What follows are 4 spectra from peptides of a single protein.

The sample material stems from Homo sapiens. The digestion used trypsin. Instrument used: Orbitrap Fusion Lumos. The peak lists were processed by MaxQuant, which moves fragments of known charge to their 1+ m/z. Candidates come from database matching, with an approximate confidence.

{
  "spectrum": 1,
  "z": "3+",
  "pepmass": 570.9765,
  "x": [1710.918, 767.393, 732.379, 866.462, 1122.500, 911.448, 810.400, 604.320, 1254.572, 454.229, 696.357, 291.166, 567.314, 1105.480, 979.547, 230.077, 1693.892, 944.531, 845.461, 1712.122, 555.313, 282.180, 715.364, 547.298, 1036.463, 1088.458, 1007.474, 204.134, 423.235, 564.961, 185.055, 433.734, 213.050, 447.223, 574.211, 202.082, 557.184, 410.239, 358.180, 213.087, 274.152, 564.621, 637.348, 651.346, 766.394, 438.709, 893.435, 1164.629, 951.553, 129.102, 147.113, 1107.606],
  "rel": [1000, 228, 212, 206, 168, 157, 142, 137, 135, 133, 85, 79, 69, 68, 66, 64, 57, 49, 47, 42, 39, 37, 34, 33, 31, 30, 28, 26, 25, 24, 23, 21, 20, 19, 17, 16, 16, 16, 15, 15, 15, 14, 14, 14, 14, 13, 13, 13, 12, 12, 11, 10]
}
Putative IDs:
* R[+10.0083]LSTSPDVIQGHQPR[+10.0083] (0.99)
Annotated peaks: y(4) 2+ = 274.152, y(2) = 282.180, y(6)-NH3 2+ = 358.180, y(3) = 410.239, y(7) 2+ = 423.235, b(8) 2+ = 433.734, y(4) = 547.298, b(5) = 555.313, y(5) = 604.320, b(12) 2+ = 651.346, y(6) = 732.379, b(7) = 767.393, y(7) = 845.461, b(8) = 866.462, y(8) = 944.531, a(9) = 951.553, b(9) = 979.547, b(10) = 1107.606, b(11) = 1164.629, parent = 1710.918

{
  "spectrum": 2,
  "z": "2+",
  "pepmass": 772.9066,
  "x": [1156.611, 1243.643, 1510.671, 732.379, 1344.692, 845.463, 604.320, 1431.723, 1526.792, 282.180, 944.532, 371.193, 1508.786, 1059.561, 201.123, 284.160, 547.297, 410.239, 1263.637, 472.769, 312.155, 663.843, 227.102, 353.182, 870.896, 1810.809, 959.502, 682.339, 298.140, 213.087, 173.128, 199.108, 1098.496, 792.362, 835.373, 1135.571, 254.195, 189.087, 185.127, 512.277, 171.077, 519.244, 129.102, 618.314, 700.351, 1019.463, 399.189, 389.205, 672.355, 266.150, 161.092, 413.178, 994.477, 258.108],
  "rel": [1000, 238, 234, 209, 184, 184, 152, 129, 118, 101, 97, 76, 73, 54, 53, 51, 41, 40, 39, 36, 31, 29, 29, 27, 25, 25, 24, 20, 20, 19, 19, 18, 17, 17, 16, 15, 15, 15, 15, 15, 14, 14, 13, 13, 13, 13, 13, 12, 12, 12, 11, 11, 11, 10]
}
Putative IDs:
* LSTSPDVIQGHQPR[+10.0083] (0.99)
Annotated peaks: internal-ST-CO = 161.092, internal-ST-H2O = 171.077, a(2) = 173.128, y(1) = 185.127, internal-ST = 189.087, b(2) = 201.123, internal-PD = 213.087, y(2) = 282.180, b(3)-H2O = 284.160, internal-PDV = 312.155, b(4)-H2O = 371.193, b(4) = 389.205, internal-SPDV = 399.189, y(3) = 410.239, y(8) 2+ = 472.769, y(4) = 547.297, y(5) = 604.320, y(12)-H2O 2+ = 663.843, a(7) = 672.355, b(7)-H2O = 682.339, b(7) = 700.351, y(6) = 732.379, y(7) = 845.463, y(8) = 944.532, y(9) = 1059.561, b(11) = 1135.571, y(10) = 1156.611, y(11) = 1243.643, b(12) = 1263.637, y(12) = 1344.692, y(13) = 1431.723

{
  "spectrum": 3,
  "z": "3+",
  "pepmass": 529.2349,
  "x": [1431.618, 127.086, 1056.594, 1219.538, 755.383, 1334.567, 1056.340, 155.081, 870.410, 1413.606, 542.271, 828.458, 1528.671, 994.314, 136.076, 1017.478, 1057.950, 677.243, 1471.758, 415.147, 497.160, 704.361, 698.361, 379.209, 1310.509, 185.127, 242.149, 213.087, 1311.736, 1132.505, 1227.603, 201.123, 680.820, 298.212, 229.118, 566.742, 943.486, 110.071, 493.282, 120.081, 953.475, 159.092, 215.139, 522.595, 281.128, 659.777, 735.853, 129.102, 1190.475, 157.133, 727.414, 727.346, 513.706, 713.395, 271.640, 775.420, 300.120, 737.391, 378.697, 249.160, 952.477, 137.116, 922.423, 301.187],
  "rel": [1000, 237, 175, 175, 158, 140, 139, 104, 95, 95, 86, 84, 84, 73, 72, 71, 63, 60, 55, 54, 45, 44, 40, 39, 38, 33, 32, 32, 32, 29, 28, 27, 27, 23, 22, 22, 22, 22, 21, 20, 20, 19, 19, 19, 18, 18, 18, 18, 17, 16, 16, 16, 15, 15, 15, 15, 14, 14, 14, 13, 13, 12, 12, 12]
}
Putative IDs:
* GPPDSDFDGGVYHGR[+10.0083] (0.99)
Annotated peaks: imm(H) = 110.071, imm(F) = 120.081, a(2) = 127.086, imm(Y) = 136.076, b(2) = 155.081, y(1) = 185.127, internal-PD = 213.087, y(2) = 242.149, y(4) 2+ = 271.640, internal-PDS = 300.120, y(3) = 379.209, internal-PDSD = 415.147, y(4) = 542.271, internal-PDSDFD = 677.243, y(6) = 698.361, y(7) = 755.383, y(8) = 870.410, y(9) = 1017.478, y(10) = 1132.505, y(11) = 1219.538, y(12) = 1334.567, y(13)-H2O = 1413.606, y(13) = 1431.618, y(14) = 1528.671

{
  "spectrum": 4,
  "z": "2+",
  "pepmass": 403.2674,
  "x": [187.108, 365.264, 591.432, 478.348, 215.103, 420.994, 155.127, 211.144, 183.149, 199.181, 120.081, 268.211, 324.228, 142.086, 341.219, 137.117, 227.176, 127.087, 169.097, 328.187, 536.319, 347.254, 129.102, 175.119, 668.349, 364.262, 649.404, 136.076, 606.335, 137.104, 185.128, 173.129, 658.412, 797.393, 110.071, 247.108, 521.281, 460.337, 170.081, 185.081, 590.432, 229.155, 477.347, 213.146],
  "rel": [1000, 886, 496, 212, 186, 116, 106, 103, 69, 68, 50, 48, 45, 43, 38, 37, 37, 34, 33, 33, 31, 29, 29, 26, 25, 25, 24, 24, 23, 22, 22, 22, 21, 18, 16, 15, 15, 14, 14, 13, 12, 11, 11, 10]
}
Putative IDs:
* DVLLPLK[+8.0142] (0.99)
Annotated peaks: y(1)-H2O = 137.117, y(1) = 155.127, internal-LP-CO = 183.149, a(2) = 187.108, internal-LL-CO = 199.181, internal-LP = 211.144, b(2) = 215.103, internal-LL = 227.176, y(2) = 268.211, internal-LLP = 324.228, b(3) = 328.187, y(3)-H2O = 347.254, y(3) = 365.264, y(4)-H2O = 460.337, y(4) = 478.348, y(5) = 591.432

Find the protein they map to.
Ubiquitin-conjugating enzyme E2 J1 (UBE2J1, Q9Y385).

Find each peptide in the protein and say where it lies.
GPPDSDFDGGVYHGR (47-61), DVLLPLK (158-164), RLSTSPDVIQGHQPR (264-278), LSTSPDVIQGHQPR (265-278).

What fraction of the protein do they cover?
37/318 residues (12%).